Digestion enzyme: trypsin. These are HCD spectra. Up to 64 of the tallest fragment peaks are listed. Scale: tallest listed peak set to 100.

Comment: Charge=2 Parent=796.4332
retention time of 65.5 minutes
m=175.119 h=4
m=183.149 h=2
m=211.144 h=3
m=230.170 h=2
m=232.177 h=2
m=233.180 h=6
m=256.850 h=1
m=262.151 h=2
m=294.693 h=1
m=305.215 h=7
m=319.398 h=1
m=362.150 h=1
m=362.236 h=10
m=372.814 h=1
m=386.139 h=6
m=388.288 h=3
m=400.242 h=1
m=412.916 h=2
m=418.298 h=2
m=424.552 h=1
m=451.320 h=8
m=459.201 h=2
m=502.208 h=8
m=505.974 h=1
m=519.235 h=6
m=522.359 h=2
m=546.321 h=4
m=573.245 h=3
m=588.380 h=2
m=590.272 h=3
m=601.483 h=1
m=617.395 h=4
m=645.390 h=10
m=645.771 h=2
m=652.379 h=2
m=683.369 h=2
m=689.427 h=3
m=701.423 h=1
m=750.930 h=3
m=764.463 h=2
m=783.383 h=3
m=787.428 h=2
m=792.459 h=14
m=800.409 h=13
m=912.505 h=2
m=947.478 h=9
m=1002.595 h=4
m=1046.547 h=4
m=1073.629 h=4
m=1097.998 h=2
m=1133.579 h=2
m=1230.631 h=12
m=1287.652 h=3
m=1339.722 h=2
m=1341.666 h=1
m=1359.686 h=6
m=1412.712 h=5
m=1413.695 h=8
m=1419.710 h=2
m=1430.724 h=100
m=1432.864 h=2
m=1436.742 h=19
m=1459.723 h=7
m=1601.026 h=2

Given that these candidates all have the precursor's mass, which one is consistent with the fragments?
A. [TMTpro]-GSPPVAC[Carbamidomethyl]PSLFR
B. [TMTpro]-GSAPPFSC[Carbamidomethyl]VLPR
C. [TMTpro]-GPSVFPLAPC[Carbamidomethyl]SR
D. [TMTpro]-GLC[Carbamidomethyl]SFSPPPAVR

Selected: C, [TMTpro]-GPSVFPLAPC[Carbamidomethyl]SR.

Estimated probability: 99%
Assigned peaks:
y1: 175.119
y2: 262.151
y4: 519.235
y5: 590.272
y7: 800.409
y8: 947.478
y9: 1046.547
y10: 1133.579
y11: 1230.631
b1: 362.236
b3: 546.321
b4: 645.390
b5: 792.459
b7: 1002.595
b8: 1073.629
y4-NH3: 502.208
y5-NH3: 573.245
y7-NH3: 783.383
a4: 617.395
a5: 764.463
precursor-H2O²⁺: 787.428
tag ion: 305.215